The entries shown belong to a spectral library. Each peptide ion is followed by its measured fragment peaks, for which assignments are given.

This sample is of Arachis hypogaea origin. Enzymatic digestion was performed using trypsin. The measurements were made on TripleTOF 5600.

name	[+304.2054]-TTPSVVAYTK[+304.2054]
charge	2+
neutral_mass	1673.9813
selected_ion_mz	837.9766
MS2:
141.10:2
143.11:2
145.11:3
147.11:1
201.18:6
203.18:2
205.19:2
219.19:5
221.19:2
223.20:1
266.15:1
305.21:3
362.23:2
388.25:3
406.25:4 (b1)
406.27:2
445.27:2
451.31:3
451.32:4 (y1)
463.29:2
471.28:3
479.31:1 (a2)
489.30:4 (b2-H2O)
507.30:8 (b2)
552.37:4 (y2)
673.36:1
691.39:2 (b4)
715.43:3 (y3)
762.44:1
772.44:1 (b5-H2O)
786.45:2 (y4)
786.49:2
787.47:2
790.44:3
790.47:2 (b5)
828.97:2
829.46:1
864.49:1
885.50:2
885.56:1
886.53:1
889.51:3
889.54:1 (b6)
960.57:4 (b7)
984.60:1 (y6)
1011.54:2
1071.64:1 (y7)
1123.62:2 (b8)
1124.65:1
1168.67:5 (y8)
1168.72:4
1169.69:3
1224.69:1 (b9)
1269.72:3 (y9)
1269.78:2
1370.75:6
1370.79:6
1370.80:1
1370.84:3
1454.79:2
1456.80:3
1630.94:2
1657.01:2
1674.96:100
Certainty: secure, 99%

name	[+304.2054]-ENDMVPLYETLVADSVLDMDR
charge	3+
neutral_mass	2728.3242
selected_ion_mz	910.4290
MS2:
136.08:44 (imm. Y)
143.11:19
145.11:19
163.11:14
175.12:42
183.15:28
201.12:36
201.18:28
203.12:37
211.15:42
215.07:16
216.10:18
229.13:16
239.14:19
255.09:42
259.10:23
300.16:18
314.19:14
324.23:14
328.15:26
352.22:26
352.23:17
369.21:17
376.15:18
404.28:26
421.18:35 (y3)
421.21:25
430.27:23
434.25:24 (b1)
451.32:28
481.27:63
503.25:17
503.35:23
536.21:14 (y4)
549.27:14
586.29:42
649.30:27 (y5)
649.33:14
663.32:73 (b3)
733.32:14
749.43:16
794.35:44
794.37:37 (b4)
802.47:14
835.37:21
835.43:16
866.46:18
875.43:14 (b5-H2O)
893.40:100
893.42:93 (b5)
893.46:89
950.40:23
950.43:28 (y8)
989.47:17
1021.42:25
1021.46:41 (y9)
1021.51:14
1034.55:14
1035.52:19
1103.58:56 (b7)
1120.55:28
1121.52:21
1134.64:14
1407.78:17
Certainty: secure, 99%